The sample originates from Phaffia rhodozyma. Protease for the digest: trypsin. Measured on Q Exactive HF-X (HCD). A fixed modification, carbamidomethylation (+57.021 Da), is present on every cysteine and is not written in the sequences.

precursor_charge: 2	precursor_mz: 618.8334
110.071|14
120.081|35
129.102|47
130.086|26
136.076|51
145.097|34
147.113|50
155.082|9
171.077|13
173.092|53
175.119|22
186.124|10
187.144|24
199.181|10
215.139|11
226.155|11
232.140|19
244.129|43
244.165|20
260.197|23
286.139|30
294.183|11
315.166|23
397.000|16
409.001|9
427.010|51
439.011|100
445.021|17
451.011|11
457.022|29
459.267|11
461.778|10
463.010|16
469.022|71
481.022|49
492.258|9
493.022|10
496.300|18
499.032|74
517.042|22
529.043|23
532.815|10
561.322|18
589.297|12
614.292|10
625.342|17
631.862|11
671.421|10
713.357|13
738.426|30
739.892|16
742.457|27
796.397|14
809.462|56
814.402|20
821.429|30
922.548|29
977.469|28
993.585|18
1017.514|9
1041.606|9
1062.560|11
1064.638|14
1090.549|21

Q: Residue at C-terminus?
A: Lysine, i.e. K.

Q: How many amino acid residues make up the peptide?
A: Number of residues: 10.

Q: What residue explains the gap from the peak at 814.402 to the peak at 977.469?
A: The separation is 163.067, consistent with tyrosine (Y) at residue mass 163.063.

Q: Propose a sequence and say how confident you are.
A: DRNDLVTYLK
Conf.: near certain
Lower-ranked matches: none in contention

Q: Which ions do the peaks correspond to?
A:
* 147.113 = y1 +K
* 260.197 = y2 +L
* 561.322 = y9^2
* 614.292 = b5
* 713.357 = b6 +V
* 814.402 = b7 +T
* 977.469 = b8 +Y
* 1090.549 = b9 +L
* 129.102 = y1-18
* 130.086 = y1-17
* 796.397 = b7-18
* 1062.560 = a9
* 136.076 = Y immonium
Apparently also in the isolation window: TAAALALEHIAR, 2+, precursor 618.86. Ions: b2 173.092, y1 175.119, b3 244.129, b4 315.166, y4 496.300, y5 625.342, y6 738.426, y7 809.462, y8 922.548, y9 993.585